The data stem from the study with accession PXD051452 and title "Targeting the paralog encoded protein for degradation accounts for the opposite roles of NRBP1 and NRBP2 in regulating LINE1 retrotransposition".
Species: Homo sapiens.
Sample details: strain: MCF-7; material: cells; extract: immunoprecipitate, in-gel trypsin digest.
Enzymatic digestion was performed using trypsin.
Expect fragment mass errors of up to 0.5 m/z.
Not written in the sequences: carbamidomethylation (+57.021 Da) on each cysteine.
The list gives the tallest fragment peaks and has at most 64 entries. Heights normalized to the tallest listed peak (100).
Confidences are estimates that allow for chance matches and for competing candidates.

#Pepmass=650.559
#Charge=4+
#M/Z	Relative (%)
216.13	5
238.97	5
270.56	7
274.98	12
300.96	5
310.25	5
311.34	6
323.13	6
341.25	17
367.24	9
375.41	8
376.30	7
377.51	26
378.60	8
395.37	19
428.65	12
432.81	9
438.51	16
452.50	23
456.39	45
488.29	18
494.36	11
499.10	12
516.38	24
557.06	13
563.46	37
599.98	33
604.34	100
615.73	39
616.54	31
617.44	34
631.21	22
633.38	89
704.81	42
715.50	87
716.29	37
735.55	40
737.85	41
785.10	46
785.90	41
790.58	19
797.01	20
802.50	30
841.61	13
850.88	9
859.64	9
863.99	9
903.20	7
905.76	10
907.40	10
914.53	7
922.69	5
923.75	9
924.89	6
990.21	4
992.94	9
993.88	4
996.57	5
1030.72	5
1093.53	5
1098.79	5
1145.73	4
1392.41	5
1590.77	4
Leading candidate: (+26)-ADKDYHFKVDNDENEHQLSLR
Confidence: probable
Close rivals: none
PTMs: an acetaldehyde adduct on the N-terminus
Protein match: Nucleophosmin (NPM1, P06748)
Location: 25-45
Order not shown by the fragments: A1-K3, F7-K8, D10-D12, H16-Q17, S19-R21
Assigned peaks: 375.41 y3 | 488.29 y4 | 377.51 y6++ | 996.57 y8 | 499.10 y8++ | 563.46 y9++ | 735.55 y12++ | 785.10 y13++ | 922.69 y15++ | 615.73 y15+++ | 715.50 y17+++ | 341.25 b3 | 456.39 b4 | 310.25 b5++ | 516.38 b8++ | 737.85 b12++ | 802.50 b13++ | 859.64 b14++ | 923.75 b15++ | 704.81 b17+++ | 323.13 b3-H2O | 557.06 b9-H2O++ | 452.50 b7++ or y11+++